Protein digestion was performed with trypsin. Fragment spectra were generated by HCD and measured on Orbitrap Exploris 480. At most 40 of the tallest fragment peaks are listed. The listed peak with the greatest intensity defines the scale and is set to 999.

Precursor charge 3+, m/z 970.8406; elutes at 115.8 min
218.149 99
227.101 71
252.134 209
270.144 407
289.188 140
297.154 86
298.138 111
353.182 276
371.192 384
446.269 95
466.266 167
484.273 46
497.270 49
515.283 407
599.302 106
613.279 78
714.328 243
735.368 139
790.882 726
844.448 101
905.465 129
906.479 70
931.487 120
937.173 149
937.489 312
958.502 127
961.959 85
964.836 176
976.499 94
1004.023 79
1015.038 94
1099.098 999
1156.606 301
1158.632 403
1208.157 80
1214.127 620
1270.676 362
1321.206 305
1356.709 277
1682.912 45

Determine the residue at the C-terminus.
K (lysine).

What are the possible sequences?
  TPATIDDPAILDEIREALAGLGYPEAAK [firm]

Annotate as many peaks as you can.
- 218.149: y2+
- 227.101: internal-PE
- 252.134: b3-H2O+
- 270.144: b3+
- 289.188: y3+
- 298.138: internal-PEA
- 353.182: b4-H2O+
- 371.192: b4+
- 466.266: b5-H2O+
- 484.273: b5+
- 497.270: y5-H2O+
- 515.283: y5+
- 599.302: b6+
- 613.279: internal-PATIDD
- 714.328: b7+
- 735.368: y7+
- 844.448: y16++
- 905.465: y9+
- 958.502: y18++
- 964.836: precursor-H2O+++
- 976.499: y10+
- 1015.038: y19++
- 1099.098: y21++
- 1156.606: y22++
- 1214.127: y23++
- 1270.676: y24++
- 1321.206: y25++
- 1356.709: y26++

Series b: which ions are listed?
b3, b4, b5, b6 and b7.